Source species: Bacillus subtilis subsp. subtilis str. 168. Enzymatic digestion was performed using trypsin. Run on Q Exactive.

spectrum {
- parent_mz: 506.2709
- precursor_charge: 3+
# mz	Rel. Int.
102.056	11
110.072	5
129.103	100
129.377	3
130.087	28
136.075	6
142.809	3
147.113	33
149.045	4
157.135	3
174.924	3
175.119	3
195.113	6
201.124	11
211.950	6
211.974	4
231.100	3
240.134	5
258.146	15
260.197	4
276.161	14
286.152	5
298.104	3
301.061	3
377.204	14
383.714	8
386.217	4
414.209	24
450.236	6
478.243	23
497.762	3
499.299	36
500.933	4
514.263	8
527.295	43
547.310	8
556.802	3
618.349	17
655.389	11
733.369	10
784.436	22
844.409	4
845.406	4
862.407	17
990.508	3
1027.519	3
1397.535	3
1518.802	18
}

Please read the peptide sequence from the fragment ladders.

With a charge of 3+, the precursor at m/z 506.2709 amounts to 1515.791 Da as a neutral molecule.

Beginning at water plus a proton (19.018), read the y ions from the C-terminus:
y1 147.113: +128.095 = K
y2 276.161: +129.048 = E
y3 377.204: +101.043 = T
y5 547.310: +170.106 = maybe A + V, or G + L/I; order not shown
y6 618.349: +71.039 = A
y7 733.369: +115.020 = D
y8 862.407: +129.038 = E
y9 990.508: +128.101 = K
Intact peptide (MH+) less the final y ion: 526.29 = an open gap

The b series goes from the N-terminus, and its starting value is a proton (1.007):
b2 286.152: +285.145 = maybe E + R, or V + W; order not shown
b3 414.209: +128.057 = Q
b4 527.295: +113.086 = L/I
b5 655.389: +128.094 = K
b6 784.436: +129.047 = E
b ion 1027.519: +243.083 = maybe D + Q, or E + N, or G + W; order not shown

Across the two ladders, b 1027.519 to the complement of y 547.310: 57.02 = G
Across the two ladders, b 1027.519 to the complement of y 377.204: 113.08 = L/I

That gives (285.145 Da)QLKEDAGLTEK; these steps do not settle the rest. Leu and Ile weigh the same, so both are written L.

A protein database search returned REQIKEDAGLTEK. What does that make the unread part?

RE weighs 285.144, for the gap of 285.145.
The whole peptide comes to 1515.789 Da, against 1515.791 measured.

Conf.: near certain
Annotated peaks: {"imm. E": 102.056, "y1-H2O": 129.103, "y1-NH3": 130.087, "y1": 147.113, "internal TE": 231.100, "y2-H2O": 258.146, "y2": 276.161, "b2": 286.152, "y3": 377.204, "b6-H2O(2+)": 383.714, "a3": 386.217, "b3": 414.209, "b7(2+)": 450.236, "a4": 499.299, "b9(2+)": 514.263, "b4": 527.295, "y5": 547.310, "y6": 618.349, "b5": 655.389, "y7": 733.369, "b6": 784.436, "y8-H2O": 844.409, "y8": 862.407, "y9": 990.508, "b9": 1027.519}